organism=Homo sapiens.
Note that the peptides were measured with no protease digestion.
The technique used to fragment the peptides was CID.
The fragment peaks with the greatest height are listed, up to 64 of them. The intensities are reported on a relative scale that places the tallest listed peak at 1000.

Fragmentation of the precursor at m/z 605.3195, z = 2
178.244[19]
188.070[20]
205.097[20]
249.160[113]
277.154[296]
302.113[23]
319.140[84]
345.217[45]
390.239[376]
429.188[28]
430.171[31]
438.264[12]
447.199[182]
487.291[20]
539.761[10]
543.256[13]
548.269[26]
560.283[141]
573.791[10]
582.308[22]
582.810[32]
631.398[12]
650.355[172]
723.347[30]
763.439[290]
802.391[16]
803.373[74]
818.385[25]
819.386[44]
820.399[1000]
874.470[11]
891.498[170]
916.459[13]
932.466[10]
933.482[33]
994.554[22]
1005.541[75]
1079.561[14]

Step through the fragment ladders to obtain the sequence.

The precursor m/z of 605.3195 at charge 2+ translates to a neutral mass of 1208.624 Da.

y series from the C-terminal end, starting value H2O + H+ (19.018):
y1 205.097: +186.079 = W
y2 319.140: +114.043 = N
y3 447.199: +128.059 = Q
y4 560.283: +113.084 = L/I
y5 723.347: +163.064 = Y
y6 820.399: +97.052 = P
y7 933.482: +113.083 = L/I
Between the last y ion and the whole peptide (MH+): 276.15 = tentatively L/I + Y, order unknown

Series: b; read from: N-terminus; start: a proton (1.007):
b2 277.154: +276.147 = tentatively L/I + Y, order unknown
b3 390.239: +113.085 = L/I
b4 487.291: +97.052 = P
b5 650.355: +163.064 = Y
b6 763.439: +113.084 = L/I
b7 891.498: +128.059 = Q
b8 1005.541: +114.043 = N
Step from the final b ion to the whole peptide (MH+ - H2O): 186.08 = W

These steps get as far as [276.147]LPYLQNW, leaving the gaps open. L = Leu or Ile.

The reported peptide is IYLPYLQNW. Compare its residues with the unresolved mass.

276.147: IY, 276.147 by calculation
Its calculated mass is 1208.623 Da, and the precursor gives 1208.624.

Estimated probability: 99%
Fragment ions:
- y1, 205.097
- a2, 249.160
- b2, 277.154
- y2-NH3, 302.113
- y2, 319.140
- b3, 390.239
- y3-H2O, 429.188
- y3-NH3, 430.171
- y3, 447.199
- b4, 487.291
- y4-NH3, 543.256
- y4, 560.283
- b5, 650.355
- y5, 723.347
- b6, 763.439
- y6-NH3, 803.373
- y6, 820.399
- b7-NH3, 874.470
- b7, 891.498
- y7-NH3, 916.459
- y7, 933.482
- b8, 1005.541